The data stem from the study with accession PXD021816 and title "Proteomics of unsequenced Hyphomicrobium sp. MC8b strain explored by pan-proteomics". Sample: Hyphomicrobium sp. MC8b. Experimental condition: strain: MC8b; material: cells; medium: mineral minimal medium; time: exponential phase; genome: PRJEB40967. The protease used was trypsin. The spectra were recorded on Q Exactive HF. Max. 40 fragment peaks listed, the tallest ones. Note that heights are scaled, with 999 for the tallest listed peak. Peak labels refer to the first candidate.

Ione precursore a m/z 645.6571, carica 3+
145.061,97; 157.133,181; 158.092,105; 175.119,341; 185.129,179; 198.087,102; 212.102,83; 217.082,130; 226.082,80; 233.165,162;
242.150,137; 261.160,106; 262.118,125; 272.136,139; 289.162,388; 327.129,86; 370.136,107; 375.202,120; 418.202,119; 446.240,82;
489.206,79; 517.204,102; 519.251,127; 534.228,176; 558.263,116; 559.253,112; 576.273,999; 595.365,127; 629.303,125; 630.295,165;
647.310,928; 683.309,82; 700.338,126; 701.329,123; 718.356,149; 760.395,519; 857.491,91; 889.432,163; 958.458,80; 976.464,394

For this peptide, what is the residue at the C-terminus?
Arginine, i.e. R.

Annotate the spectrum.
175.119 (y1) | 289.162 (y2) | 418.202 (y3) | 519.251 (y4) | 576.273 (y5) | 760.395 (y7) | 889.432 (y8) | 976.464 (y9) | 145.061 (b2) | 534.228 (b5) | 647.310 (b6) | 718.356 (b7) | 158.092 (y1-NH3) | 272.136 (y2-NH3) | 558.263 (y5-H2O) | 559.253 (y5-NH3) | 958.458 (y9-H2O) | 370.136 (b4-NH3) | 517.204 (b5-NH3) | 629.303 (b6-H2O) | 630.295 (b6-NH3) | 700.338 (b7-H2O) | 701.329 (b7-NH3) | 157.133 (int LA-CO) | 185.129 (int LA) | 217.082 (int SE) | 233.165 (int FL-CO) | 242.150 (int LQ) | 261.160 (int FL) | 262.118 (int NF) | 375.202 (int NFL) | 446.240 (int NFLA)

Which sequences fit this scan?
SGQNFLALQSELAGTENR (0.99)

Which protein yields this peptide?
LemA protein (SAMN04488557_3482, A0A1I7NTV1, Hyphomicrobium facile), residues 131 to 148; number of other genes with the same peptide: 1.

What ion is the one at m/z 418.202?
That peak, m/z 418.202, is y3: the last 3 residues (ENR), charge 1+.